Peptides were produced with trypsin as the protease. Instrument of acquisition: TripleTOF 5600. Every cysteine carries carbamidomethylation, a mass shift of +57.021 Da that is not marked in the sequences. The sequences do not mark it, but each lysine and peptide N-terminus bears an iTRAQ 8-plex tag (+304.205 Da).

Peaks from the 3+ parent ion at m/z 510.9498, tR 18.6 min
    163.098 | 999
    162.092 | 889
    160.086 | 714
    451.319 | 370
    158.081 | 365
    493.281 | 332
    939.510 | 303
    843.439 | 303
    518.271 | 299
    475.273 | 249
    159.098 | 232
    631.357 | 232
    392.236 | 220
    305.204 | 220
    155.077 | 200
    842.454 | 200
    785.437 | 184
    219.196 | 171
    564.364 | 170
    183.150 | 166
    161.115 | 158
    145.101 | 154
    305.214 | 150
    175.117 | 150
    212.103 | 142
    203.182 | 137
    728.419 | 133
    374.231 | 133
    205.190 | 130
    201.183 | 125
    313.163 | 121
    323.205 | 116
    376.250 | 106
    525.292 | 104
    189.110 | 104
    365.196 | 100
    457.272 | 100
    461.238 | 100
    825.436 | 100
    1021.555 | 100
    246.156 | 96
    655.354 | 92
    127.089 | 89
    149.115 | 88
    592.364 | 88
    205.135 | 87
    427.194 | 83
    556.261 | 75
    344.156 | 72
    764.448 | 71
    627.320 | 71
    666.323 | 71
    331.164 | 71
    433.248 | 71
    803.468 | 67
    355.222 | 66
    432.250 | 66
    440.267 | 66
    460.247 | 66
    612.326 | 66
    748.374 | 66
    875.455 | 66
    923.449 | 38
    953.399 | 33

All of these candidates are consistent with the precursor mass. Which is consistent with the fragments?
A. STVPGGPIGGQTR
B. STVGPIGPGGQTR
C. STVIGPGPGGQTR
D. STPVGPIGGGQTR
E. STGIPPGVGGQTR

A, namely STVPGGPIGGQTR.

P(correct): 99%
Identified fragments: 939.510: y10, 518.271: y5, 475.273: b2-H2O, 631.357: y6, 842.454: y9, 785.437: y8, 564.364: a3, 305.214: intact tag, 175.117: y1, 212.103: internal PGG, 728.419: y7, 461.238: y4, 825.436: y9-NH3, 1021.555: y11-NH3, 592.364: b3, 344.156: internal GGQT, 803.468: b6